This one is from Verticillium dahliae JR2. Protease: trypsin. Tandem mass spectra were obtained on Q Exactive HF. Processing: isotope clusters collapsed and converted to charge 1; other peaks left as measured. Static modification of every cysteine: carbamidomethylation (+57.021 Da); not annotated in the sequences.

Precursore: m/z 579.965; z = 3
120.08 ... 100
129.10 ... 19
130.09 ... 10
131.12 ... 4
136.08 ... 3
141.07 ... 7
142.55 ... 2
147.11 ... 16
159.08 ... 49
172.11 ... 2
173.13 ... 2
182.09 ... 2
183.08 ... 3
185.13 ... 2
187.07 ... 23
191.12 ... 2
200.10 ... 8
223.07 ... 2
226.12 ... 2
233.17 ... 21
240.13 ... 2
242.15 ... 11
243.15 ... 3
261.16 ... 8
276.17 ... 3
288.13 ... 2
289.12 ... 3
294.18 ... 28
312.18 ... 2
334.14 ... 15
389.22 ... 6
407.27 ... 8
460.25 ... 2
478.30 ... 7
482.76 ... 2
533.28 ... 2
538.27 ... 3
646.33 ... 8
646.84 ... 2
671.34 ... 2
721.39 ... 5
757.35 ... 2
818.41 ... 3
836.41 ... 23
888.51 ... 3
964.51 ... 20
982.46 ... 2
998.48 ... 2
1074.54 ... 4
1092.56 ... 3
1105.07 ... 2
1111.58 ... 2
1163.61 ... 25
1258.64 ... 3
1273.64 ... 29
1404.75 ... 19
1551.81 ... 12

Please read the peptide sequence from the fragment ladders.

For the precursor at m/z 579.965 in charge state 3+, the neutral mass is 1736.873 Da.

y series (read from the C-terminus; start 19.018, water plus a proton):
y1 147.11: +128.09 = K
y2 294.18: +147.07 = F
y3 407.27: +113.09 = L/I
y4 478.30: +71.03 = A
y6 721.39: +243.09 = a gap that fits D + Q, or E + N, or G + W (order open)
y7 836.41: +115.02 = D
y8 964.51: +128.10 = K
y9 1092.56: +128.05 = Q
y10 1163.61: +71.05 = A
y12 1404.75: +241.14 = a gap that fits L/I + Q (order open)
y13 1551.81: +147.06 = F
From the last y ion up to MH+: 186.07 = a gap that fits W, or A + D, or E + G (order open)

b ladder, read from the N-terminal end, beginning with a proton (1.007):
b(n) 187.07: +186.06 = a gap that fits W, or A + D, or E + G (order open)
b(n) 334.14: +147.07 = F

Sequence with mass gaps: [186.06 Da]F[241.14 Da]AQKD[243.09 Da]ALFK. Read L as L or I.

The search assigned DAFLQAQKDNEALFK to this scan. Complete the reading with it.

DA weighs 186.064, for the gap of 186.06.
LQ weighs 241.143, for the gap of 241.14.
NE weighs 243.086, for the gap of 243.09.
Total: 1736.873 Da calculated, 1736.873 Da from the precursor.

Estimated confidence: 0.99
Marked peaks: 147.11 [y1] | 294.18 [y2] | 407.27 [y3] | 478.30 [y4] | 721.39 [y6] | 836.41 [y7] | 964.51 [y8] | 482.76 [y8^2] | 1092.56 [y9] | 1163.61 [y10] | 1404.75 [y12] | 1551.81 [y13] | 187.07 [b2] | 334.14 [b3] | 129.10 [y1-18] | 130.09 [y1-17] | 276.17 [y2-18] | 818.41 [y7-18] | 538.27 [y9-17^2] | 1273.64 [y11-18] | 757.35 [b7-17] | 159.08 [a2] | 172.11 [internal QA-28] | 185.13 [internal AL] | 200.10 [internal QA] | 233.17 [internal FL-28] | 242.15 [internal LQ] | 261.16 [internal FL] | 389.22 [internal FLQ] | 120.08 [imm. F]